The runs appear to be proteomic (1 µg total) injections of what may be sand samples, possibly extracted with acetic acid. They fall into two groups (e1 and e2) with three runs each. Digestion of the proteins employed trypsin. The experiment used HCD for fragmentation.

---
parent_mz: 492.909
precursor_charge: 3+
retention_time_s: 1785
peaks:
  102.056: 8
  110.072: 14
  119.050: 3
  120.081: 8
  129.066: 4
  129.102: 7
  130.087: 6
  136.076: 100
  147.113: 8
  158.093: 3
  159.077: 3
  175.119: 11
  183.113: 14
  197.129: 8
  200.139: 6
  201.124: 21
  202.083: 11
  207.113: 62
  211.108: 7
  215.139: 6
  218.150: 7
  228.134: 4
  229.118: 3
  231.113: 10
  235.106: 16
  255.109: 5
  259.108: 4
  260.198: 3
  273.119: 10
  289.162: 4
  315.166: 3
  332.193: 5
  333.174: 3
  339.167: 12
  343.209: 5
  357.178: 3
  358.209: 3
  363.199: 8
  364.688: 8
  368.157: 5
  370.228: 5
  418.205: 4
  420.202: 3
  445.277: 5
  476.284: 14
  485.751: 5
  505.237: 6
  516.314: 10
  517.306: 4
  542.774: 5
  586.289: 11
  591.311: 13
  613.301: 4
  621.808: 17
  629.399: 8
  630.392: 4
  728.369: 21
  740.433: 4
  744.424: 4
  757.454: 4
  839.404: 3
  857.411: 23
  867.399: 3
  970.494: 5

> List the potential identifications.
AYASNIEHDISTR
Probability correct: 0.99

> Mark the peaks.
immonium Y (136.076); a2+ (207.113); y7+ (857.411); y6+ (728.369); internal IS (201.124); y11++ (621.808); b2+ (235.106); internal IS-H2O (183.113); immonium H (110.072); y4+ (476.284); y5+ (591.311); internal NIE-H2O (339.167); internal SN (202.083); y1+ (175.119); y10++ (586.289); internal ASN (273.119); immonium E (102.056); y6++ (364.688); y3+ (363.199); internal NI-CO (200.139); y8++ (485.751); y9++ (542.774); internal ASN-H2O (255.109); y8+ (970.494); internal NI (228.134); internal SNI (315.166); internal NIE (357.178); internal AS (159.077); y7-H2O+ (839.404); internal DI (229.118); y7-H2O++ (420.202); y1-NH3+ (158.093)

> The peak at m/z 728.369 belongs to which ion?
The m/z 728.369 peak is y6+, meaning the last 6 residues (HDISTR), charge 1+.

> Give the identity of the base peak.
m/z 136.076 is assigned as immonium Y, that is, the immonium ion of tyrosine.